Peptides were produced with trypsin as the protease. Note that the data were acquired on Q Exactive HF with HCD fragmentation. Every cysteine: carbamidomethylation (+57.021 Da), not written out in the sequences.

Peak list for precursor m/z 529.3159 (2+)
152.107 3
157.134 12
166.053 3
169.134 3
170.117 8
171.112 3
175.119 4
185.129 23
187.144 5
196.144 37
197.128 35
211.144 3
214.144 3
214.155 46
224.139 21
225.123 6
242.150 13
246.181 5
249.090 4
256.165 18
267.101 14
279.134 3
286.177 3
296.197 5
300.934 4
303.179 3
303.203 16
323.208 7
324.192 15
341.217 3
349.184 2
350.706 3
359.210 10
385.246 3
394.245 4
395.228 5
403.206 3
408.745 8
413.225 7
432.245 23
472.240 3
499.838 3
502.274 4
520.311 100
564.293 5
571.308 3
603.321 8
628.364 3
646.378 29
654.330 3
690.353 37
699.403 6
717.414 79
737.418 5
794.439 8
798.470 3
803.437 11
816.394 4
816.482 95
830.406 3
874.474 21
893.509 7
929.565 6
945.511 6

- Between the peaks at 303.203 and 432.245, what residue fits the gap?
  Difference 129.042, in line with glutamate (E) (residue mass 129.043).

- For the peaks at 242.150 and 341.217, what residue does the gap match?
  The interval measures 99.067 and matches valine (V), residue mass 99.068.

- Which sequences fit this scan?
  QIVAK[hydroxyisobutyryl]EGVK
Match probability: 0.90

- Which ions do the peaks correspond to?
  171.112 = VA internal; 214.155 = a2; 224.139 = b2-H2O; 225.123 = b2-NH3; 242.150 = b2; 246.181 = y2; 286.177 = y3-NH3; 303.203 = y3; 323.208 = b3-H2O; 324.192 = b3-NH3; 341.217 = b3; 359.210 = y6 2+; 385.246 = VAK[hydroxyisobutyryl] internal; 394.245 = b4-H2O; 395.228 = b4-NH3; 408.745 = y7 2+; 432.245 = y4; 472.240 = AK[hydroxyisobutyryl]EG internal; 520.311 = p-H2O 2+; 628.364 = y5-H2O; 646.378 = y5; 699.403 = y6-H2O; 717.414 = y6; 737.418 = b6-H2O; 794.439 = b7-H2O; 798.470 = y7-H2O; 816.482 = y7; 893.509 = b8-H2O; 929.565 = y8